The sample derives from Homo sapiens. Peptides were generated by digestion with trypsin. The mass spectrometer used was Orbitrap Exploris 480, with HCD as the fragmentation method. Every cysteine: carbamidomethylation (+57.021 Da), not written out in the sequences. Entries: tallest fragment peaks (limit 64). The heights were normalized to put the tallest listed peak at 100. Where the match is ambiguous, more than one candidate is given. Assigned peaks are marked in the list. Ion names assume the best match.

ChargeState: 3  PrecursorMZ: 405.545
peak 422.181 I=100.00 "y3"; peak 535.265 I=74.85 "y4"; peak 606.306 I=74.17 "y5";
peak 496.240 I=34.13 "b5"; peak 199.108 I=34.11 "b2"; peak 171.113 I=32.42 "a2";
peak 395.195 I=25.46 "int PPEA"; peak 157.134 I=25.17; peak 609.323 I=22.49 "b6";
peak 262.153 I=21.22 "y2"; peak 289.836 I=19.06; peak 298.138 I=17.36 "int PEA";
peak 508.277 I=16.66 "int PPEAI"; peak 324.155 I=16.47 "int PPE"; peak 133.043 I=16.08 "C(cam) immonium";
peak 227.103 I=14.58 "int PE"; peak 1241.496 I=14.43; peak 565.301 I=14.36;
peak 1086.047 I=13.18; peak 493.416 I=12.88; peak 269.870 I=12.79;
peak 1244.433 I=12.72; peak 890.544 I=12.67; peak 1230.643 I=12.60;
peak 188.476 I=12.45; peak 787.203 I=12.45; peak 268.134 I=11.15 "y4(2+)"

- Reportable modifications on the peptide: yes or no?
  No modifications to list.

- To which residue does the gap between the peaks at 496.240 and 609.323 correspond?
  The gap is 113.083, which matches leucine or isoleucine (L/I), residue mass 113.084.

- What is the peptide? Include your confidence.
  TPPEAIALCSR
Match confidence: confident

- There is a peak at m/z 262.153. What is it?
  The peak at m/z 262.153 is y2: the last 2 residues (SR), charge 1+.

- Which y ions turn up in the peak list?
  y2, y3, y4 and y5.

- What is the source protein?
  Glycogen synthase kinase-3 beta (GSK3B, P49841), residues 309 to 319.

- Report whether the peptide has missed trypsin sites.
  Missed cleavages: none.